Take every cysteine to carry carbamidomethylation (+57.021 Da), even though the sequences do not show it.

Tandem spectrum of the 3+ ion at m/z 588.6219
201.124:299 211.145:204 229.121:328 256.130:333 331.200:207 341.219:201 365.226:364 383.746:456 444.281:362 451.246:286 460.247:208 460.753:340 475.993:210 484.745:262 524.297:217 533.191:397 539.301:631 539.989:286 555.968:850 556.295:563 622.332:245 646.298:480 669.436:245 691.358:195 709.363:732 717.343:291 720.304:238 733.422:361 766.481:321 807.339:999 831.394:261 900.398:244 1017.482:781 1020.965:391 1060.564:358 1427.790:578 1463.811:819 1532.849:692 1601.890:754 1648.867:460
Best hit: RVGM(+15.99)ADANS(+79.97)PPKPLSK - good, 90%
Mods: oxidation on M4 and phosphorylation on S9
Elemental formula: C71H123N22O26PS
Theoretical neutral mass: 1762.8437 Da
Intensity explained: 21%
Cleavages seen: 6 of 15
From protein: DNA (cytosine-5)-methyltransferase 1 (DNMT1, P26358)
Location: 119-134
Observed mass: 1762.844 Da
Stretches of unproven order: R1-D6, P11-K12, P13-K16
Fragment matches:
m/z 444.281: y4
m/z 669.436: y6
m/z 766.481: y7
m/z 383.746: y7^2+
m/z 646.298: b6
m/z 717.343: b7
m/z 831.394: b8
m/z 900.398: b9-H3PO4
m/z 555.968: p-H3PO4^3+

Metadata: The sample derives from Homo sapiens. Digestion was done with trypsin. Measured on Q Exactive HF-X. Note that fragments of known charge are reported as if singly charged.